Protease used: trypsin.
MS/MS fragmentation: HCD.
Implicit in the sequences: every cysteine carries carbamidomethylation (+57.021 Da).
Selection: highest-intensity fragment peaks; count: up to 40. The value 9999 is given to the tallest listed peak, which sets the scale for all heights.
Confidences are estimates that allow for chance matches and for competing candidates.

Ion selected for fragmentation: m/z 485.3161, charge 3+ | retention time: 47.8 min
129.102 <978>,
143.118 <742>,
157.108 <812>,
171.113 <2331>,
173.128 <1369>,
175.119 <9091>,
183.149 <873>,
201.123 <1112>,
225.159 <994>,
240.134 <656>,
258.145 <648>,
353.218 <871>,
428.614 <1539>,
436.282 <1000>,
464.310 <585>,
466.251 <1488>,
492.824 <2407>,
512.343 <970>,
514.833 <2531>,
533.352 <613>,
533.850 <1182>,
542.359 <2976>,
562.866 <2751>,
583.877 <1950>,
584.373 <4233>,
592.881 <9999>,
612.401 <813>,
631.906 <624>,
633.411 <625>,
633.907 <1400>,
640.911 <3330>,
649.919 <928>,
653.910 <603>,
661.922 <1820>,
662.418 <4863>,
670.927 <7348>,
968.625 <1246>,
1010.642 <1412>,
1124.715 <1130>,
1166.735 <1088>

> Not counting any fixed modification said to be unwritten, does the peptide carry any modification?
No reportable modification.

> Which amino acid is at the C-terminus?
The residue is arginine (R).

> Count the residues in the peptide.
The peptide is 13 residues long.

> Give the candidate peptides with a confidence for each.
1) LGVTVLSRILARR, probability 0.99

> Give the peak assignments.
143.12 a2
157.11 y1-H2O
171.11 b2
173.13 int(VT-CO)
175.12 y1
201.12 int(VT)
240.13 int(GVT-H2O)
258.15 int(GVT)
353.22 b4-H2O
428.61 y11+++
436.28 y7++
492.82 y8++
533.35 y9-H2O++
533.85 y9-NH3++
542.36 y9++
583.88 y10-H2O++
584.37 y10-NH3++
592.88 y10++
631.91 b12-NH3++
633.41 y11-H2O++
633.91 y11-NH3++
661.92 y12-H2O++
662.42 y12-NH3++
670.93 y12++